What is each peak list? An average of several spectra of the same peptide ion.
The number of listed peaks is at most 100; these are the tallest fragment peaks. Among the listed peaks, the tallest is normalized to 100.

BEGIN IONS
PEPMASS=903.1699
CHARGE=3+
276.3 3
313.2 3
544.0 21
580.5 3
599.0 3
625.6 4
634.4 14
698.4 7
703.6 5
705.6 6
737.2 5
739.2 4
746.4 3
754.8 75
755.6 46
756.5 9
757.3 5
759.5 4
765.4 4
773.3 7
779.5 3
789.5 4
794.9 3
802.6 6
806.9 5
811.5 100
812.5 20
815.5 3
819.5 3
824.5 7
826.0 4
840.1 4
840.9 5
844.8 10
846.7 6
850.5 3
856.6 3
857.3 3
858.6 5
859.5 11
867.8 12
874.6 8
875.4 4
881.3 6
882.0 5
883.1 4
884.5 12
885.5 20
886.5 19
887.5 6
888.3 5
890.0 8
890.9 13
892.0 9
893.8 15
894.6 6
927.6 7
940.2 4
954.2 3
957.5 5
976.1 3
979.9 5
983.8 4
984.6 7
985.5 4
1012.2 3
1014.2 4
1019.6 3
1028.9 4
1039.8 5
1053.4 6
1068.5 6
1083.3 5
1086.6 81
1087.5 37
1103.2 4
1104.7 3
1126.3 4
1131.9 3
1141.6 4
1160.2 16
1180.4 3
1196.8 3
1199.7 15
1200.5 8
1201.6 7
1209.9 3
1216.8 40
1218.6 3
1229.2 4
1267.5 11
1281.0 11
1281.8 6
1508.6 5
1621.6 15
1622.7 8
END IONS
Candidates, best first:
1. VLQDVNSEVVLAQLLPMVEQLLEK [almost certain]
Modifications: none; Matched intensity: 50%; Bonds covered: 12 of 23
Peak assignments:
mz,ion
811.5,b15²⁺
1086.6,y9
754.8,b14²⁺
1216.8,b22²⁺
1087.5,y9 iso1
544.0,y9²⁺
885.5,b8
1160.2,b21²⁺
1199.7,y10
634.4,b12²⁺
1267.5,b12
1281.0,b23²⁺
1200.5,y10 iso1
698.4,b13²⁺
984.6,b9
858.6,y7
759.5,y6
985.5,b9 iso1
1196.8,b11
276.3,y2
313.2,a3

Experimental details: Organism of origin: Rattus norvegicus. Method used for fragmentation: CID. Fragment tolerance: 0.5 m/z.